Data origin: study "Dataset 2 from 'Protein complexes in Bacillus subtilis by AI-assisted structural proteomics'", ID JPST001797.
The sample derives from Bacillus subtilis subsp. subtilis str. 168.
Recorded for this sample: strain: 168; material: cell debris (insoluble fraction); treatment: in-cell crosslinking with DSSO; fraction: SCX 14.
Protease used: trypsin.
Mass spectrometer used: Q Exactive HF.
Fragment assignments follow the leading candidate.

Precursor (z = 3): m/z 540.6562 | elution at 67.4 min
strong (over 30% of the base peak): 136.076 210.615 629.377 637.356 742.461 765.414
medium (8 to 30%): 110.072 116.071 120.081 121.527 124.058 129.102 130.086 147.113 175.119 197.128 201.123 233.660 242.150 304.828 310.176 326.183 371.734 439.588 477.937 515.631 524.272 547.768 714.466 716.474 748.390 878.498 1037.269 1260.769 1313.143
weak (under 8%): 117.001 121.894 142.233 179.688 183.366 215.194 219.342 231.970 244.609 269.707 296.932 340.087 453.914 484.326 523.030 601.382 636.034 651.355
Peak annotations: y(1) (147.11), y(2) (310.18), y(4) (524.27), y(5) (637.36), y(6) (765.41), y(7) (878.50), b(4)^2 (233.66), b(5) (629.38), b(6) (742.46), b(6)^2 (371.73), y(1)-H2O (129.10), y(1)-NH3 (130.09), y(6)-NH3 (748.39), b(2)-NH3^2 (120.08), a(5) (601.38), a(6) (714.47), int(IQ) (242.15), Imm-Y (136.08)
Suggested sequence: VRPLYLIQLDVYK
Posterior probability: 99%
Runners-up: n/a
Modified residues: none | Formula: C78H126N18O19 | Share of listed intensity explained: 50% | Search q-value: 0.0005 | Protein match: Uncharacterized protein YxeC (yxeC, P54942) | Precursor neutral mass: 1618.947 Da